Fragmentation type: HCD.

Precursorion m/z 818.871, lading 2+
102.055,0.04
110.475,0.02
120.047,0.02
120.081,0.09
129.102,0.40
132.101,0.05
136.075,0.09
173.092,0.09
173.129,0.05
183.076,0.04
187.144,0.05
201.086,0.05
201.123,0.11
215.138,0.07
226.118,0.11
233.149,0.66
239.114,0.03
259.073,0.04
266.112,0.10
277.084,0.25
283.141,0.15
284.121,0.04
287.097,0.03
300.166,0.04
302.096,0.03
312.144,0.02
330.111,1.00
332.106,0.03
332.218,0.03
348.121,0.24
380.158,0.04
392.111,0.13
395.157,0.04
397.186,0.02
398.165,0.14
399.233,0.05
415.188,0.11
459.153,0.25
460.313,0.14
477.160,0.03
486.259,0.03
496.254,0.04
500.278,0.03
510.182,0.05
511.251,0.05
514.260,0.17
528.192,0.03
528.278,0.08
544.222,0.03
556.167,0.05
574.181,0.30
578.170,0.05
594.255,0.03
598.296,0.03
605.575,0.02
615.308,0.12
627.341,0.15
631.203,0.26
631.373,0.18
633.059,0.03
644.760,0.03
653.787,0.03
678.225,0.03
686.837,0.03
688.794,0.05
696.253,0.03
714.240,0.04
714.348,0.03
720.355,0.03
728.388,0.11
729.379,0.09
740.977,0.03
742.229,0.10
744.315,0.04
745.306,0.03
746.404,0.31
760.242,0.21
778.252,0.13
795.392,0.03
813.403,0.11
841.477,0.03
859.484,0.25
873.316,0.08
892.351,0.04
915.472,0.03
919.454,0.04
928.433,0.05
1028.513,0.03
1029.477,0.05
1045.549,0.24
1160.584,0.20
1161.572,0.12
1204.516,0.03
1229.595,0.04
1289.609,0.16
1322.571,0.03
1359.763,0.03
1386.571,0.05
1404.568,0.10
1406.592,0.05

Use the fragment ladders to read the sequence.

For precursor m/z 818.871 and charge 2+: neutral mass 1635.727 Da.

y series, read from the C-terminus, starting from water plus a proton (19.018):
y1 132.101: +113.083 = L/I
y2 233.149: +101.048 = T
y3 332.218: +99.069 = V
y4 460.313: +128.095 = K
y6 631.373: +171.060 = maybe G + N; order not shown
y7 746.404: +115.031 = D
y8 859.484: +113.080 = L/I
y? 1045.549: +186.065 = maybe W, or A + D, or E + G; order not shown
y? 1160.584: +115.035 = D
y? 1289.609: +129.025 = E
Last y ion to whole peptide (MH+): 347.13 = a stretch of undetermined residues

b series, read from the N-terminus, starting from a proton (1.007):
b2 201.086: +200.079 = maybe A + E; order not shown
b3 348.121: +147.035 = M(+15.99)
b4 477.160: +129.039 = E
b? 778.252: +301.092 = maybe D + W; order not shown

Reading, N- to C-terminus: [gap 200.079]M[Oxidation]ED[gap 186.065]LD[gap 171.060]KVTL (unresolved stretches are given as masses). L = Leu or Ile.

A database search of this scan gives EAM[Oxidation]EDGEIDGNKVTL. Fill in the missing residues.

200.079: EA, 200.080 by calculation
186.065: GE, 186.064 by calculation
171.060: GN, 171.064 by calculation
Peptide mass: 1635.730 Da (calculated).

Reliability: confident, 99%
Annotation: a1 (102.055), y1 (132.101), a2 (173.092), internal VT-CO (173.129), b2-H2O (183.076), b2 (201.086), internal VT (201.123), y2-H2O (215.138), y2 (233.149), internal M[Oxidation]E-H2O (259.073), internal M[Oxidation]E (277.084), b3-CH4SO (284.121), internal DGN (287.097), internal GNK (300.166), internal EDG (302.096), b3-H2O (330.111), y3 (332.218), b3 (348.121), internal M[Oxidation]ED (392.111), internal GNKV (399.233), b4-H2O (459.153), y4 (460.313), b4 (477.160), y9-NH3(2+) (486.259), b5-CH4SO (528.192), b5-H2O (574.181), b6-H2O (631.203), y6 (631.373), b12-NH3(2+) (644.760), y7-H2O (728.388), y7-NH3 (729.379), b14-H2O(2+) (744.315), y7 (746.404), b7-H2O (760.242), b7 (778.252), y8-H2O (841.477), y8 (859.484), b8-H2O (873.316), y10-NH3 (1028.513), y10 (1045.549), y11 (1160.584), y12 (1289.609), b13-H2O (1386.571), b13 (1404.568)